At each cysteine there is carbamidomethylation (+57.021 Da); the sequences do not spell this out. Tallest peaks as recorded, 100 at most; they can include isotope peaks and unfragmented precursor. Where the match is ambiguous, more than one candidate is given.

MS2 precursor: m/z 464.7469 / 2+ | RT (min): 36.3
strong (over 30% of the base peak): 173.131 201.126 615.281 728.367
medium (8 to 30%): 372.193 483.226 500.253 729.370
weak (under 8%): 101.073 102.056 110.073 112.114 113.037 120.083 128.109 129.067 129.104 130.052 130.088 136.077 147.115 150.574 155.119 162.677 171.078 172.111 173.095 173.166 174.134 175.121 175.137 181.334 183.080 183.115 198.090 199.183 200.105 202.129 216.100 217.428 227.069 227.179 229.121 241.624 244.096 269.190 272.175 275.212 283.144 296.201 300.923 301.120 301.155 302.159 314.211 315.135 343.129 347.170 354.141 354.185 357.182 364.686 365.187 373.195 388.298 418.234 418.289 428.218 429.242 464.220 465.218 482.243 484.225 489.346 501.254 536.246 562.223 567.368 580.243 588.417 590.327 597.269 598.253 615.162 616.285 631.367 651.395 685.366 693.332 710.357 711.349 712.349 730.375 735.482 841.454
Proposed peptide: SLLDQAN[Ammonia-loss]GK
Probability: 75%
Lower-ranked matches: -
Measured neutral mass: 927.479 Da
Marked peaks: Q immonium (101.073); y1-18 (129.104); y1-17 (130.088); y1 (147.115); int QA-28 (172.111); a2 (173.131); a2 iso1 (174.134); a2 iso2 (175.137); b2-18 (183.115); int LL-28 (199.183); int QA (200.105); b2 (201.126); b2 iso1 (202.129); int DQ-28 (216.100); int LL (227.179); int LD (229.121); int DQ (244.096); y3-18 (283.144); b3-18 (296.201); y3 (301.155); y3 iso1 (302.159); b3 (314.211); int DQA (315.135); y4-18 (354.185); int LDQ (357.182); y7^2 (364.686); y7^2 iso1 (365.187); y4 (372.193); y4 iso1 (373.195); int LDQA (428.218); b4 (429.242); y5-17 (483.226); y5-17 iso1 (484.225); y5 (500.253); y5 iso1 (501.254); y6-18 (597.269); y6-17 (598.253); y6 (615.281); y6 iso1 (616.285); y7-18 (710.357); y7 (728.367); y7 iso1 (729.370); y7 iso2 (730.375); y8 (841.454)

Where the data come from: Experimental condition: material: bacterial cells; medium: meat simulation medium; time: exponential growth phase. Peptides were generated by digestion with trypsin. These are HCD spectra acquired on Q Exactive HF-X.